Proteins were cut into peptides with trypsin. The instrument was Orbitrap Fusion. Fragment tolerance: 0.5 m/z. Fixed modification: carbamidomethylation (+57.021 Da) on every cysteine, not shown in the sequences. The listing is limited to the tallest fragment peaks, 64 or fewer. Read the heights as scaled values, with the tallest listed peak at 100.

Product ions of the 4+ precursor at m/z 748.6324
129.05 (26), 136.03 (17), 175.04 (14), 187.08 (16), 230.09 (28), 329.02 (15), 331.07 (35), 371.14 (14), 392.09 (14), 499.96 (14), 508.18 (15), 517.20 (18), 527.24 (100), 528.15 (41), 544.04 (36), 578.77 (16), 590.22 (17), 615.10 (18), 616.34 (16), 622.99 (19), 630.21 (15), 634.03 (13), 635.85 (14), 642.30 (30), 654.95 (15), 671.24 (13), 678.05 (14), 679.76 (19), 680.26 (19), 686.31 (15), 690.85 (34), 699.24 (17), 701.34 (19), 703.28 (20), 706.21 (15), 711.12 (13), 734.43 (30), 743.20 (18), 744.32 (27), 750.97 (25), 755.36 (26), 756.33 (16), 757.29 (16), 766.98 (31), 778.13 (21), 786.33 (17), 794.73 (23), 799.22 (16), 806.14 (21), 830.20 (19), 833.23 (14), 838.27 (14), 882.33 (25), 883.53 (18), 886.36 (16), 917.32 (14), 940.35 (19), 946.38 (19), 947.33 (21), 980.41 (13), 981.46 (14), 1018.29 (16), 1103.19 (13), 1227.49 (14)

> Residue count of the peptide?
It contains 28 residues.

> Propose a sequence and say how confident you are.
TKTPTLDEFGSNLTQMASEGKLDPVVGR
P(correct): 99%

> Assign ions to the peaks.
175.04  y1
527.24  y5
755.36  y7
578.77  y11^2
1227.49  y12
679.76  y13^2
980.41  y19^2
230.09  b2
757.29  b7
886.36  b8
517.20  b9^2
331.07  y3 or b3
642.30  y6 or b6
528.15  y5 isotope
756.33  y7 isotope

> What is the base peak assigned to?
The ion y5 gives the peak at m/z 527.24; it corresponds to the last 5 residues (PVVGR), charge 1+.

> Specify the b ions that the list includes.
b2, b7, b8 and b9.

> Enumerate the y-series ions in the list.
y1, y5, y7, y11, y12, y13 and y19.

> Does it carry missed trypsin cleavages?
The enzyme failed to cut after K2 and K21, giving a count of 2.